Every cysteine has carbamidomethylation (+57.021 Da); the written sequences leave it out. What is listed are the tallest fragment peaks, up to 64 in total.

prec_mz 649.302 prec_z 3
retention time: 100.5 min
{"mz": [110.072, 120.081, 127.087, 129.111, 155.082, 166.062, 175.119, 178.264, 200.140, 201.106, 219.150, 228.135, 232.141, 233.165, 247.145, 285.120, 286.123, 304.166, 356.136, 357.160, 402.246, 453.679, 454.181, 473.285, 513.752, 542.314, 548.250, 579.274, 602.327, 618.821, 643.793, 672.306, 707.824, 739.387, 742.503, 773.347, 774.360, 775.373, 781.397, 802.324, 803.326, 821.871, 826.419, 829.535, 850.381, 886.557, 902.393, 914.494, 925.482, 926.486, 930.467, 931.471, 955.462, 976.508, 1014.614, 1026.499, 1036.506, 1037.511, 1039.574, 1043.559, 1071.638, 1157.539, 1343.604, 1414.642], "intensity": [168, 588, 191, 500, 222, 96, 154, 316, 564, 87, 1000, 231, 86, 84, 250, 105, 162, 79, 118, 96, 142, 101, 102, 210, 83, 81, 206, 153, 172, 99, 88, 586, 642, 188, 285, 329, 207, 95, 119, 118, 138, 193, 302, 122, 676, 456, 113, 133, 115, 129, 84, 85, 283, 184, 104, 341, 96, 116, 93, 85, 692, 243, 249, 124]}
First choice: FVGPMAGEMAESHEAGLGR
Confidence: 99%
Calculated monoisotopic mass: 1944.8822 Da | Bond coverage: 16 of 18 | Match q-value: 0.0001 | Organism: Rhizobium etli | Neutral mass: 1944.884 Da
Assignments:
219.150	a2
850.381	y17^2
707.824	y14^2
120.081	Imm-F
672.306	y13^2
1026.499	y10
773.347	y15^2
826.419	y8
955.462	y9
247.145	b2
1343.604	y13
1157.539	y11
228.135	int GLG
155.082	int GP
473.285	y5
548.250	y16^3
821.871	y16^2
127.087	int GP-28
739.387	y7
602.327	y6
110.072	Imm-H
286.123	int GPM
175.119	y1
579.274	y11^2
402.246	y4
1414.642	y14
902.393	b9-18
357.160	int GPMA
643.793	y12^2
232.141	y2
513.752	y10^2
304.166	b3

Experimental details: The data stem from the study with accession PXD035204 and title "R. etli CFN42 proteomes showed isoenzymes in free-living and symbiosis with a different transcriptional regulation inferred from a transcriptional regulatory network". The sample analysed here came from Rhizobium etli CFN 42. Sample details: strain: CFN42; material: free-living cells; setting: free-living culture; time: 6 h growth; medium: minimal medium with ammonium chloride and succinate. The proteins underwent trypsin digestion. Peptides were fragmented with HCD and the spectra were recorded on LTQ.